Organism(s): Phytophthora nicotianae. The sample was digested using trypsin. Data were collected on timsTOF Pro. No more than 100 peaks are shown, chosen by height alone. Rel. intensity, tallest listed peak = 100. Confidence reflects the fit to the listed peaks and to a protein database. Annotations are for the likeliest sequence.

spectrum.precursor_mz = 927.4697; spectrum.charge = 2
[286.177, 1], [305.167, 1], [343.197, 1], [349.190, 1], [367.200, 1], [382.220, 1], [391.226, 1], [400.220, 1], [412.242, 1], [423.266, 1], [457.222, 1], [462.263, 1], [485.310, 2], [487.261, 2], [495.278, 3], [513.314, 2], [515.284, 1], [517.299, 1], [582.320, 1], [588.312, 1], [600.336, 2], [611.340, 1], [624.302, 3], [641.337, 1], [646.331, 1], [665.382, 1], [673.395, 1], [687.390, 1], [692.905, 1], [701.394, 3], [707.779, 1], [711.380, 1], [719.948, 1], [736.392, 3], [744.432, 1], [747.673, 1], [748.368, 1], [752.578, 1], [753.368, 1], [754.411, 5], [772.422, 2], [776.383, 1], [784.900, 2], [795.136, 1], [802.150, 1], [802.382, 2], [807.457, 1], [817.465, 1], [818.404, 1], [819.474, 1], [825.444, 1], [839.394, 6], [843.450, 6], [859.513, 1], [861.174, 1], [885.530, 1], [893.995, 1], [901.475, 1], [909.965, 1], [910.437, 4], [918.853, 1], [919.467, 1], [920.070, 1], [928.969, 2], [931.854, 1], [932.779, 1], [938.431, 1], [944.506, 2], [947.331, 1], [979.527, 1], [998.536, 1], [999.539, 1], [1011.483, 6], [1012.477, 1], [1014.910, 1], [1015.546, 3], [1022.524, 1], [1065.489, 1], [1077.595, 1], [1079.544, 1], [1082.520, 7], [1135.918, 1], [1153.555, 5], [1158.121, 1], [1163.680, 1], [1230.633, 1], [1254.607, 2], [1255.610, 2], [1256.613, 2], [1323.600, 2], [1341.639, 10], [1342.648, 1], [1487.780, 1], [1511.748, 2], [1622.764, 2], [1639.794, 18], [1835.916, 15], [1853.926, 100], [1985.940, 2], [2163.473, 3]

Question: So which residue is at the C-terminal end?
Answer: K, lysine.

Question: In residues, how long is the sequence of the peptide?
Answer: 19 residues long.

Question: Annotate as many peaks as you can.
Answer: {"286.18": "b3", "343.20": "b4", "349.19": "y3-18", "367.20": "y3", "400.22": "b5", "485.31": "a6", "513.31": "b6", "582.32": "b7-18", "600.34": "b7", "624.30": "y5", "673.40": "a8", "701.39": "b8", "744.43": "a9", "754.41": "b9-18", "772.42": "b9", "776.38": "y16-17^2", "784.90": "y16^2", "825.44": "b10-18", "839.39": "y7", "843.45": "b10", "910.44": "y8", "944.51": "b11", "1011.48": "y9", "1015.55": "b12", "1065.49": "y10-17", "1082.52": "y10", "1153.56": "y11", "1230.63": "b14", "1254.61": "y12", "1255.61": "y12 M+1", "1256.61": "y12 M+2", "1323.60": "y13-18", "1341.64": "y13", "1342.65": "y13 M+1", "1511.75": "y15", "1622.76": "y17-17", "1639.79": "y17", "1853.93": "precursor"}

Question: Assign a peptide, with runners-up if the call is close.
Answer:
  TIAGGLSTAATASQEQYGK	99%

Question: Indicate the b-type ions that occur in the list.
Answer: b3, b4, b5, b6, b7, b8, b9, b10, b11, b12 and b14.